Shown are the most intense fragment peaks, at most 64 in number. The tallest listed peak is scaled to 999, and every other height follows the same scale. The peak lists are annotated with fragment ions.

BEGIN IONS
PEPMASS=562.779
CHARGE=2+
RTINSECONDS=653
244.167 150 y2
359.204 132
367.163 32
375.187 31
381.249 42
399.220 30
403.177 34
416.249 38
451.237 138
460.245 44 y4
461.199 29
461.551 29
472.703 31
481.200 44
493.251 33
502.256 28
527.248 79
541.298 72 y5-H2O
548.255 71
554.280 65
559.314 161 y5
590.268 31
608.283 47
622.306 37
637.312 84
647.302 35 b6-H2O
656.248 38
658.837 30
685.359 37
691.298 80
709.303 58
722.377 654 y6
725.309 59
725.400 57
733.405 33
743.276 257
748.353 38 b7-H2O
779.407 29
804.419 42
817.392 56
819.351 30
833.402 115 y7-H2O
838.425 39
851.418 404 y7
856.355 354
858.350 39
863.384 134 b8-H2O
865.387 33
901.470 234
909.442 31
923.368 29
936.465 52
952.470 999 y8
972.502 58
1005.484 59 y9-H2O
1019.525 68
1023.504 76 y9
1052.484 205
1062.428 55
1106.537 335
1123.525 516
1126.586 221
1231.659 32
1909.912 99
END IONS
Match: TATEYVTDPK [very strong, 99%]
PTMs: none; Formula: C49H77N11O19; Calculated mass: 1123.5397 Da; Explained intensity: 41%; Cleavages seen: 7 of 9; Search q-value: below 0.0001; Precursor neutral mass: 1123.543 Da; Order not shown by the fragments: T7-D8, P9-K10

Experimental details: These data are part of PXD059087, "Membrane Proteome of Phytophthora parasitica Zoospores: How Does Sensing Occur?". Sample: Phytophthora nicotianae. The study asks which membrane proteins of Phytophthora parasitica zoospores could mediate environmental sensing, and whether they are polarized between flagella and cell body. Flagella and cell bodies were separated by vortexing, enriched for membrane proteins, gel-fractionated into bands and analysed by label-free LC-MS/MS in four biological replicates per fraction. Recorded for this sample: material: zoospore flagella membrane fraction; time: zoospore stage; medium: V8 liquid medium, then 2% water agar for 7 days, zoospores released in water; extract: membrane-enriched (Mem-PER), SDS-PAGE gel band in-gel tryptic digest. Digested with trypsin. Instrument | timsTOF Pro.